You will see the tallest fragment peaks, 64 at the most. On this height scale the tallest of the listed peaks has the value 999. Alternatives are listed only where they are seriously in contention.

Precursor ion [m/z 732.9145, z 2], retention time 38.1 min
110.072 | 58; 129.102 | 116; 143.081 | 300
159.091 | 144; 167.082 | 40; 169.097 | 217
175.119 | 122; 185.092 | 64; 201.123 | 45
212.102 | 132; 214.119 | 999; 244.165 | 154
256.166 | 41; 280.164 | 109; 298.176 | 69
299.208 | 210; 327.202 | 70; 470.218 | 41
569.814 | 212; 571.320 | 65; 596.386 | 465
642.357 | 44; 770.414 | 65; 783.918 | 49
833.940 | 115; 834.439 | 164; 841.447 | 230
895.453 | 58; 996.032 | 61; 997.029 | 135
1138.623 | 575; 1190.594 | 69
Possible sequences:
- AAALPSLAQAAGQAPK (prob. 99%)
Mods: none
Precursor mass error: +3.3 ppm
Matched intensity: 67%
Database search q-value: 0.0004
Source protein: beta-glucosidase (CCNA_03149, A0A0H3CBJ4)
Organism: Caulobacter vibrioides
Precursor neutral mass: 1463.814 Da
Specificity: one end was not made by the enzyme
Stretches of unproven order: P5-L7, A11-A14, P15-K16
Ion assignments:
244.17 y2
571.32 y6
642.36 y7
770.41 y8
841.45 y9
1138.62 y12
569.81 y12++
143.08 b2
214.12 b3
327.20 b4
129.10 y1-H2O
298.18 y3-NH3
299.21 a4
167.08 PS-H2O internal
169.10 AP internal
185.09 PS internal
201.12 SL internal
256.17 AAL internal

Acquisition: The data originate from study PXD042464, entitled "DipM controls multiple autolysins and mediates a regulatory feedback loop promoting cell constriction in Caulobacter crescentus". In terms of species, the sample is from Caulobacter vibrioides. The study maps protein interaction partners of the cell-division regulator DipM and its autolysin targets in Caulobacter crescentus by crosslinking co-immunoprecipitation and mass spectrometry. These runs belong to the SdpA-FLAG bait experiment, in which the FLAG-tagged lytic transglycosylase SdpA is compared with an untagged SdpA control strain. Experimental condition: strain: NA1000 derivative; material: cells; extract: anti-FLAG co-immunoprecipitation after formaldehyde crosslinking. The proteins had been digested by trypsin. For these measurements the instrument was Q Exactive Plus and fragmentation was done by HCD.